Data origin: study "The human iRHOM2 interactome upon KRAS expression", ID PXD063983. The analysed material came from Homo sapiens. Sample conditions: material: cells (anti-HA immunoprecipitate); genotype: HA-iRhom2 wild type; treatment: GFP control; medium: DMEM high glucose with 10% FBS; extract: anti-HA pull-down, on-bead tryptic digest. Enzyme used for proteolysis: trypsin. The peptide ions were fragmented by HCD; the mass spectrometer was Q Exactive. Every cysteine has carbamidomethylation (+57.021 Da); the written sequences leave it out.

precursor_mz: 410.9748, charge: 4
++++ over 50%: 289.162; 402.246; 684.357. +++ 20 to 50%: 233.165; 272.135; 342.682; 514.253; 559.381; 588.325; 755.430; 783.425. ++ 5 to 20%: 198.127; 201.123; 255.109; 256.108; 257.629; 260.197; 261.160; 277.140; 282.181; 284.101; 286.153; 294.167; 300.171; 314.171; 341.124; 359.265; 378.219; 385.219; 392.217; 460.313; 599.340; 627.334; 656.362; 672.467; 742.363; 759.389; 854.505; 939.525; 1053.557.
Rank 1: RHYGLGVVGNWLNR
Conf.: very strong
Modified residues: none
Chemical formula: C74H113N25O18
Theoretical neutral mass: 1639.8695 Da
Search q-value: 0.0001
From protein: Inactive rhomboid protein 2 (RHBDF2, Q6PJF5)
Species: Homo sapiens
Precursor neutral mass: 1639.870 Da
Assignments: 289.162 [y2 +NR] | 402.246 [y3 +L] | 588.325 [y4 +W] | 759.389 [y6 +GN] | 294.167 [b2 +RH] | 514.253 [b4 +YG] | 257.629 [b4^2] | 627.334 [b5 +L] | 314.171 [b5^2] | 684.357 [b6 +G] | 342.682 [b6^2] | 783.425 [b7 +V] | 392.217 [b7^2] | 1053.557 [b10 +VGN] | 272.135 [y2-17] | 385.219 [y3-17] | 286.153 [y4-17^2] | 742.363 [y6-17] | 277.140 [b2-17] | 599.340 [a5] | 656.362 [a6] | 755.430 [a7] | 300.171 [WL internal]
Likely co-fragmented peptide: FLVTVIK/2 at m/z 410.27, with 260.197 [y2] | 261.160 [b2] | 359.265 [y3] | 460.313 [y4] | 559.381 [y5] | 672.467 [y6]